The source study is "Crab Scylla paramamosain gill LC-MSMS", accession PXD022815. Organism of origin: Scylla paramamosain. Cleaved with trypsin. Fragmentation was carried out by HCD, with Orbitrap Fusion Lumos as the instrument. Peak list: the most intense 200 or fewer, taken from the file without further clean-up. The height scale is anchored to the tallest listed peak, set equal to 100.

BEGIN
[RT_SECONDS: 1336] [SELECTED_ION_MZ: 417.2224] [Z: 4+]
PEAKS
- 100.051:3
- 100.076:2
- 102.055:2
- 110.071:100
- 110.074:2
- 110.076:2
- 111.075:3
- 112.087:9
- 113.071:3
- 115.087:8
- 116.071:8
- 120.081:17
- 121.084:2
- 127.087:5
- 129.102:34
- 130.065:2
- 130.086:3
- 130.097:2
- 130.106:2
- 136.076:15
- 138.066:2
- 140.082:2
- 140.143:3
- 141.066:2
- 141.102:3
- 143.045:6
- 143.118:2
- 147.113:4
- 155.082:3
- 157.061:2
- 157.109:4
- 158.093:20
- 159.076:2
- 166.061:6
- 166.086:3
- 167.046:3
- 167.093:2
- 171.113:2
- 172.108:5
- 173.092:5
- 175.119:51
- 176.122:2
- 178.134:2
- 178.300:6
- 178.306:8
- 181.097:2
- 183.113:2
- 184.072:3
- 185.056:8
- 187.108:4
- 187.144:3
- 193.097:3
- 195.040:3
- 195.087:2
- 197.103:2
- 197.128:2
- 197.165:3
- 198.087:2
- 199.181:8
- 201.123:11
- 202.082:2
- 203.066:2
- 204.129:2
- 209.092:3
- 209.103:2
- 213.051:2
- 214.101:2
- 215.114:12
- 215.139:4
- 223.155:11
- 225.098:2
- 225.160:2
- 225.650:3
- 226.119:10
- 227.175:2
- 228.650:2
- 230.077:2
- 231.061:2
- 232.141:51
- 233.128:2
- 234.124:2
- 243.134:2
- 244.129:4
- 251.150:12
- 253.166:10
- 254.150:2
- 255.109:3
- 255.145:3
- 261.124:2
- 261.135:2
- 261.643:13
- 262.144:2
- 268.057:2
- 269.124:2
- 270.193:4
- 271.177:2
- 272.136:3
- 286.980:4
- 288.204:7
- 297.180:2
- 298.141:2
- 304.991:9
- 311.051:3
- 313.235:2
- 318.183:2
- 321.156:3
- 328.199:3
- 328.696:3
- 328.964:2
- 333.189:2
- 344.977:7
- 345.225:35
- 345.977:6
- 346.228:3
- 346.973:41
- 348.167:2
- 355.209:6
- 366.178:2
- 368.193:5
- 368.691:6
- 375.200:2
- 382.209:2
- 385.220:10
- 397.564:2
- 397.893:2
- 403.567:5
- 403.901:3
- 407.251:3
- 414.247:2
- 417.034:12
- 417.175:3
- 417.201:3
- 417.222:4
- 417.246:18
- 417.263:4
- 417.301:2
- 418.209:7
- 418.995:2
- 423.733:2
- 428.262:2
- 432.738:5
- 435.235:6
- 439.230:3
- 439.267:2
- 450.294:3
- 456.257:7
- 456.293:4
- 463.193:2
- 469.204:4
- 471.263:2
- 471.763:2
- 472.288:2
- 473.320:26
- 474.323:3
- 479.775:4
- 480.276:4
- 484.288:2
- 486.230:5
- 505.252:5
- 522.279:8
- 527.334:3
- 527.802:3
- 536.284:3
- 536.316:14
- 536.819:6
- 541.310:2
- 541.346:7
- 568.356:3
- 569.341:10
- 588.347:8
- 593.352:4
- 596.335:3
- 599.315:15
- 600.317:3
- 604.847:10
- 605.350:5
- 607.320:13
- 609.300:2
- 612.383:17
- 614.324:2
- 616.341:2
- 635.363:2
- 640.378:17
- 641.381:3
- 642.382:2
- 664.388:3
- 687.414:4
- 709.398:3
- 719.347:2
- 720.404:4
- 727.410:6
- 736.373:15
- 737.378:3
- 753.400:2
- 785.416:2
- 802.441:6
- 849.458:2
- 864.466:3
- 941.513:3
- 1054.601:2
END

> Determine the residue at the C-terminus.
Arginine (R)

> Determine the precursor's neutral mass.
Subtract 1.00728 from the m/z and multiply the result by 4: 1664.860 Da.

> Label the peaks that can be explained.
175.12,y1 +R
232.14,y2 +G
345.23,y3 +I
473.32,y4 +K
588.35,y5 +D
687.41,y6 +V
802.44,y7 +D
479.78,y8²⁺ +R
536.32,y9²⁺ +L
604.85,y10²⁺ +H
403.57,y10³⁺
230.08,b2 +ND
157.11,y1-H2O
158.09,y1-NH3
215.11,y2-NH3
328.20,y3-NH3
456.29,y4-NH3
228.65,y4-NH3²⁺
785.42,y7-NH3
941.51,y8-NH3
471.26,y8-NH3²⁺
1054.60,y9-NH3
527.80,y9-NH3²⁺
596.34,y10-NH3²⁺
213.05,b2-NH3
202.08,a2
417.22,p⁴⁺
366.18,int DIH
385.22,int LRD
407.25,int HLR
484.29,int LRDV
486.23,int RDVD
522.28,int HLRD
110.07,immonium H
112.09,immonium R-NH3
111.08,immonium H+i
176.12,y1+i
346.23,y3+i
403.90,y10³⁺+i
471.76,y8-NH3²⁺+i
474.32,y4+i
480.28,y8²⁺+i
536.82,y9²⁺+i
605.35,y10²⁺+i

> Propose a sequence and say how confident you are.
NDDIHLRDVDKIGR
ID confidence: 0.99

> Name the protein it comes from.
Cryptocyanin (O3P69_003801, A0AAW0UGX5), residues 282 to 295.

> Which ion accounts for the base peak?
m/z 110.071 is identified as immonium H, representing the immonium ion of histidine.

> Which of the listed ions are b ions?
b2.

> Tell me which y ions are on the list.
y1, y2, y3, y4, y5, y6, y7, y8, y9 and y10.